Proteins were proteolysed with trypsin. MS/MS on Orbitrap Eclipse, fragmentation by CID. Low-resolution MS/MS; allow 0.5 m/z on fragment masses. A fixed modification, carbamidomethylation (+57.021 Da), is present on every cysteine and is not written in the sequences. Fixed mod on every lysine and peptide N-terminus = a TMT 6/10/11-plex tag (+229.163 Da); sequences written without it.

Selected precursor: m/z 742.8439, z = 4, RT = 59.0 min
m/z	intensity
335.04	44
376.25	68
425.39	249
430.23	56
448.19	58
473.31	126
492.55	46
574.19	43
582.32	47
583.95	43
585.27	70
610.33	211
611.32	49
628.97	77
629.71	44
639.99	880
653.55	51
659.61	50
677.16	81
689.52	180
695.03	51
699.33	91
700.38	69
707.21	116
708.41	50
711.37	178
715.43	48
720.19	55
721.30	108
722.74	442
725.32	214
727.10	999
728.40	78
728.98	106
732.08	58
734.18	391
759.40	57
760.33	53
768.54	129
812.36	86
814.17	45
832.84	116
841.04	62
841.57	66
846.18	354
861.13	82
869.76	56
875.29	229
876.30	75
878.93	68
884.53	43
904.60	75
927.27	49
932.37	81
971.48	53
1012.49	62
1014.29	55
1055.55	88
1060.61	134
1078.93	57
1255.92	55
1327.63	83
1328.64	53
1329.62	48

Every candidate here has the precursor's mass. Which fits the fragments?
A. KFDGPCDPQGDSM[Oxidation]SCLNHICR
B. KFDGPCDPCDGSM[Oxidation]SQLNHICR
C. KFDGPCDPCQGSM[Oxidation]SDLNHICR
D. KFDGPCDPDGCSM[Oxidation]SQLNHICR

C

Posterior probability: 0.99
Annotated peaks: y2 at 335.04 | b3^2 at 425.39 | y3 at 448.19 | b6^2 at 582.32 | y4 at 585.27 | b7^2 at 639.99 | y5 at 699.33 | y18^3 at 707.21 | b2 at 734.18 | b9^2 at 768.54 | y6 at 812.36 | b10^2 at 832.84 | y14^2 at 846.18 | b11^2 at 861.13 | b12^2 at 904.60 | y7 at 927.27 | b20^3 at 932.37 | y8 at 1014.29 | y18^2 at 1060.61 | b15^2 at 1078.93